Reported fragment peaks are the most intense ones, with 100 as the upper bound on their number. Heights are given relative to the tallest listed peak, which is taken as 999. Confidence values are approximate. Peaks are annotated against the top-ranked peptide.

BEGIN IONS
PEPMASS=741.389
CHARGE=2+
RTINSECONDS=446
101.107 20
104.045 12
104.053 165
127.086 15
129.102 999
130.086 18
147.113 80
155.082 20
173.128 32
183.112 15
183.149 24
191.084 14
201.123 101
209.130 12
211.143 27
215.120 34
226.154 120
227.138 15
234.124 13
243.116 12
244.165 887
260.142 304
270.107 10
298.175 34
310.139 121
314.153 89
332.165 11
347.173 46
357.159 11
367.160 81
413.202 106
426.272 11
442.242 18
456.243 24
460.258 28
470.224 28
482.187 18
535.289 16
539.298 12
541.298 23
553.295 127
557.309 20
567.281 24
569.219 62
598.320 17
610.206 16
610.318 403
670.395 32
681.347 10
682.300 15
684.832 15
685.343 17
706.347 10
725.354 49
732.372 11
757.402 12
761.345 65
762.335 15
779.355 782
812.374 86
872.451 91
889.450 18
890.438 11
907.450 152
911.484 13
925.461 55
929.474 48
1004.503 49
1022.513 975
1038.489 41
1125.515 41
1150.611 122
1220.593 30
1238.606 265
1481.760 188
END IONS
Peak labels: 147.113 = y1 +K, 244.165 = y2 +P, 456.243 = y4 +PD, 553.295 = y5 +P, 610.318 = y6 +G, 812.374 = y8 +SD, 925.461 = y9 +L, 1022.513 = y10 +P, 1150.611 = y11 +K, 201.123 = b2 +LS, 332.165 = b3 +M, 460.258 = b4 +K, 557.309 = b5 +P, 670.395 = b6 +L, 872.451 = b8 +SD, 929.474 = b9 +G, 1238.606 = b12 +PPD, 129.102 = y1-H2O, 130.086 = y1-NH3, 226.154 = y2-H2O, 227.138 = y2-NH3, 535.289 = y5-H2O, 907.450 = y9-H2O, 1004.503 = y10-H2O, 183.112 = b2-H2O, 314.153 = b3-H2O, 442.242 = b4-H2O, 539.298 = b5-H2O, 1220.593 = b12-H2O, 173.128 = a2, 732.372 = precursor-H2O²⁺, 1481.760 = precursor, 127.086 = internal GP-CO, 155.082 = internal GP, 183.149 = internal PL-CO, 211.143 = internal PL, 260.142 = internal MK, 270.107 = internal DGP, 298.175 = internal PLS, 310.139 = internal PPD, 347.173 = internal SMK, 367.160 = internal DGPP, 413.202 = internal PLSD, 426.272 = internal KPLS, 470.224 = internal PLSDG, 101.107 = K immonium, 104.053 = M immonium
Proposed sequence: LSMKPLSDGPPDPK
Reliability: very strong
Formula: C65H108N16O21S; Calculated mass: 1480.7596 Da; Intensity explained: 82%; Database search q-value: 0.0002

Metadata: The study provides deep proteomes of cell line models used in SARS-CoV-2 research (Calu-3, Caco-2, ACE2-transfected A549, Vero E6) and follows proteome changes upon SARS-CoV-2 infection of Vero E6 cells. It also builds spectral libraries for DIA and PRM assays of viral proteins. Sample details: material: cells. The digesting enzyme was trypsin. The measurements were made on Orbitrap Fusion Lumos.